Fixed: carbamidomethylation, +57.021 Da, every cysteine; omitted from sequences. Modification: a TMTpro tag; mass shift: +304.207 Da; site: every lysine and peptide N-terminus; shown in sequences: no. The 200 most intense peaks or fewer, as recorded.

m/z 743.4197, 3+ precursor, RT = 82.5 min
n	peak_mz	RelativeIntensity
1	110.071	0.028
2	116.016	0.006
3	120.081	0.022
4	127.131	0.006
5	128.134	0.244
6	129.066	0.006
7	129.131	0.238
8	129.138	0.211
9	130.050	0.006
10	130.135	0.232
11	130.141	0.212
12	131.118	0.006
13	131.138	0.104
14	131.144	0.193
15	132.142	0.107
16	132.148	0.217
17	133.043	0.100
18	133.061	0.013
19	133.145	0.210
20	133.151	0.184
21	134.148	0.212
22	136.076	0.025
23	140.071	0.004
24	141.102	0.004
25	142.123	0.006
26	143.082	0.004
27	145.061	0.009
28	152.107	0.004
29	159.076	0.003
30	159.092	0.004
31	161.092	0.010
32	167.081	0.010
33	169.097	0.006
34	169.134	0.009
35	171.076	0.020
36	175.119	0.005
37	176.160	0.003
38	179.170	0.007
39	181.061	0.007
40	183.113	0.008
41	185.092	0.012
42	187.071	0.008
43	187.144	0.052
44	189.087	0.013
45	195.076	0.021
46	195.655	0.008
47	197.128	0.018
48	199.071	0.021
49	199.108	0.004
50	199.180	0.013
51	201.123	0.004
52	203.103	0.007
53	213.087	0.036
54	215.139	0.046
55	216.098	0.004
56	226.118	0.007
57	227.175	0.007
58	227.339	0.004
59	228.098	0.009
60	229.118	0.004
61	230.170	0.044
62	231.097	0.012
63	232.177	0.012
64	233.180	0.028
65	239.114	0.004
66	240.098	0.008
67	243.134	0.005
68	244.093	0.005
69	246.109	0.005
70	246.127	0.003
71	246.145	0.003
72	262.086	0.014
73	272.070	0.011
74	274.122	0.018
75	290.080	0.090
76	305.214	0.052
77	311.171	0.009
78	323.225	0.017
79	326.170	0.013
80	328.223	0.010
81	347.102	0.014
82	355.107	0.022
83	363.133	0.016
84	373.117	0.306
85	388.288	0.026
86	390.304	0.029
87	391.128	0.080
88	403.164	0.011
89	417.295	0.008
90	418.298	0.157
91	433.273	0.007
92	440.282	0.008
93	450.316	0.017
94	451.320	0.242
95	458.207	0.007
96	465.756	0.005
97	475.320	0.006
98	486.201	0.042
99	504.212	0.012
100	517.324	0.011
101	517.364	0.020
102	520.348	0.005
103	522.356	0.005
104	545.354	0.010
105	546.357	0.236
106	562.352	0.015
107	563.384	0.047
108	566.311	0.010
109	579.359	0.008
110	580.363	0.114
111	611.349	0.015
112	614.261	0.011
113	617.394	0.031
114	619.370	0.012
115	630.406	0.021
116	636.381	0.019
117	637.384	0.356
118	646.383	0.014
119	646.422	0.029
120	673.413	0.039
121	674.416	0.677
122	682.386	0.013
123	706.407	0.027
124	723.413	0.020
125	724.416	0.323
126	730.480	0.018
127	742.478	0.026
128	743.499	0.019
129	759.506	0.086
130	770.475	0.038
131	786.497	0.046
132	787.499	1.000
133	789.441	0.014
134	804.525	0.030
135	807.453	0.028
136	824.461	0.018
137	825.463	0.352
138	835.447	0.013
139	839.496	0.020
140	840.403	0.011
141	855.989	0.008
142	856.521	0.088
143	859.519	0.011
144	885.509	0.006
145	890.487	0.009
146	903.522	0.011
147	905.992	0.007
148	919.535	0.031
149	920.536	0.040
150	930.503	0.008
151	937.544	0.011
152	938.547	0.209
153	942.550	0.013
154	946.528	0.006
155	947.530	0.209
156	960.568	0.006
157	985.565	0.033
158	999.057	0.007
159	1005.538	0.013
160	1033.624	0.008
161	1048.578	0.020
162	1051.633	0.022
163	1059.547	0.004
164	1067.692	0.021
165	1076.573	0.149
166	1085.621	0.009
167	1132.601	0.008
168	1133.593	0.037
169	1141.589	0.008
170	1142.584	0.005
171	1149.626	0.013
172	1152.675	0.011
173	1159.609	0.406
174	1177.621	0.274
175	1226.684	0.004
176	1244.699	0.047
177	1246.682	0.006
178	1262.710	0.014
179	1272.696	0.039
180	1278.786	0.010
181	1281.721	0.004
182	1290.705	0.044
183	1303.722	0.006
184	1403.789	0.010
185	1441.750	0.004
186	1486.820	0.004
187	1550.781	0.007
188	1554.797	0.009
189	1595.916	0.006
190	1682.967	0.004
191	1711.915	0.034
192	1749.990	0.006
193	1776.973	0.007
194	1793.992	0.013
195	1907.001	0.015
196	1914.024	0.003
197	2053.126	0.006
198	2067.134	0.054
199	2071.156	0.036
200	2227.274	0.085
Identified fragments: y1 at 451.320; y2 at 580.363; y3 at 637.384; y4 at 724.416; y5 at 825.463; y6 at 938.547; y7 at 1051.633; y8 at 1152.675; y9 at 1281.721; y10 at 1441.750; b1 at 418.298; b2 at 546.357; b3 at 674.416; b4 at 787.499; b5 at 947.530; b6 at 1076.573; b7 at 1177.621; b8 at 1290.705; b9 at 1403.789; y2-H2O at 562.352; y3-H2O at 619.370; y4-H2O at 706.407; y5-H2O at 807.453; y6-H2O at 920.536; y7-H2O at 1033.624; b4-NH3 at 770.475; b5-NH3 at 930.503; b6-NH3 at 1059.547; b7-H2O at 1159.609; b8-H2O at 1272.696; b10-H2O at 1486.820; a1 at 390.304; a3 at 646.422; a4 at 759.506; a5 at 919.535; a6 at 1048.578; a7 at 1149.626; a8 at 1262.710; int SG at 145.061; int GE-CO at 159.076; int TS-CO at 161.092; int TS-H2O at 171.076; int GE at 187.071; int TI-CO at 187.144; int TS at 189.087; int TI-H2O at 197.128; int IL-CO at 199.180; int ET-CO at 203.103; int ET-H2O at 213.087; int TI at 215.139; int IL at 227.175; int TSG-H2O at 228.098; int ET at 231.097; int TSG at 246.109; int IC-CO at 246.127; int CE-CO at 262.086; int CE-H2O at 272.070; int IC at 274.122; int CE at 290.080; int TIL at 328.223; int CET-H2O at 373.117; int CET at 391.128; int ICE at 403.164; int ICET at 504.212; C(cam) immonium at 133.043; whole tag at 305.214; tag reporter at 127.131; tag reporter at 128.134; tag reporter at 129.131; tag reporter at 129.138; tag reporter at 130.135; tag reporter at 130.141; tag reporter at 131.138; tag reporter at 131.144; tag reporter at 132.142; tag reporter at 132.148; tag reporter at 133.145; tag reporter at 133.151; tag reporter at 134.148
Putative IDs:
#1 IQQICETILTSGEK | 0.99
Chemical formula: C84[13C]14H168N20[15N]4O31S
Theoretical neutral mass: 2227.2379 Da
Precursor mass error: -0.3 ppm
Explained intensity: 83%
Backbone bonds with an ion: 13 of 13
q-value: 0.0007
From protein: Glutathione S-transferase LANCL1 (Lancl1, Q9QX69)
Protein's organism: Rattus norvegicus
Termini: one end was not made by the enzyme

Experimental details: This sample is of Rattus norvegicus origin. Sample conditions: material: hippocampus; time: aged (70 weeks old at start); tmt mix: ethanol gavage and water gavage rats; fraction: 8. The peptides come from proteins digested with trypsin. Acquisition was done on Q Exactive HF.